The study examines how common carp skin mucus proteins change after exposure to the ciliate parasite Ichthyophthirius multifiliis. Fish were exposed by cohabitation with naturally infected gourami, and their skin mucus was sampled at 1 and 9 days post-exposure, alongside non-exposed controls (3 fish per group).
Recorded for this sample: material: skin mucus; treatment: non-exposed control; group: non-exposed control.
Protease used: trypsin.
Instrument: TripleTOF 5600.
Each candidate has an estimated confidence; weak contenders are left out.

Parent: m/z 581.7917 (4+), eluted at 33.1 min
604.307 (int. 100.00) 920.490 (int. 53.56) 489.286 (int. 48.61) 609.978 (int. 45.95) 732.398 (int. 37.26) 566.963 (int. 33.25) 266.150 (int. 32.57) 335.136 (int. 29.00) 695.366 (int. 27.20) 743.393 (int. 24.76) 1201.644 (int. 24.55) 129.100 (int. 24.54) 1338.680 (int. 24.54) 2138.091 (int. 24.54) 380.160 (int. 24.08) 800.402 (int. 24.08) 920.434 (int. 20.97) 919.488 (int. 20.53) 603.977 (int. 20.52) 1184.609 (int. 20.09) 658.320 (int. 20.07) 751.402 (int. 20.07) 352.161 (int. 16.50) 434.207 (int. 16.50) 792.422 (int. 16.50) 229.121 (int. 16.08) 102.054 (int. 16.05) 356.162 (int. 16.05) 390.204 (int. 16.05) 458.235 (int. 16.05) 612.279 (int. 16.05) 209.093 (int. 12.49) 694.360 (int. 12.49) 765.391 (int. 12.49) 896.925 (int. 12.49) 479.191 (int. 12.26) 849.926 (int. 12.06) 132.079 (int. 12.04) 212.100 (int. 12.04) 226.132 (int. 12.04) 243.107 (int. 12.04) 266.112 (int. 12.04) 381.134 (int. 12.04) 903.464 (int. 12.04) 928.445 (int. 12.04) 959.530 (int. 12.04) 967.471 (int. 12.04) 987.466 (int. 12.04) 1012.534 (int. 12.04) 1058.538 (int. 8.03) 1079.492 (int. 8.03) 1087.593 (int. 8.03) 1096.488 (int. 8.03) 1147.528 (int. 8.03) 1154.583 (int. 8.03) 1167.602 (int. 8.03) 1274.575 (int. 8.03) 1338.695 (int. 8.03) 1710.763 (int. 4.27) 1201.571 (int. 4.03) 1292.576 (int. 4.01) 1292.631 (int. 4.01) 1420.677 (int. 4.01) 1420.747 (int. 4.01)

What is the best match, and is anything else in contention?
1) EGPNVEVNFHNQNLKDVSQR, very strong, 99%

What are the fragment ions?
102.054 = a1+ | 229.121 = internal VE | 266.112 = b3-H2O+ | 380.160 = b4-H2O+ | 381.134 = b4-NH3+ | 390.204 = y3+ | 489.286 = y4+ | 566.963 = y14+++ | 604.307 = y5+ | 609.978 = y15+++ | 732.398 = y6+ | 743.393 = y12++ | 800.402 = y13++ | 849.926 = y14++ | 959.530 = y8+ | 1087.593 = y9+ | 1184.609 = y10-NH3+ | 1201.644 = y10+ | 1338.680 = y11+ | 2138.091 = y18+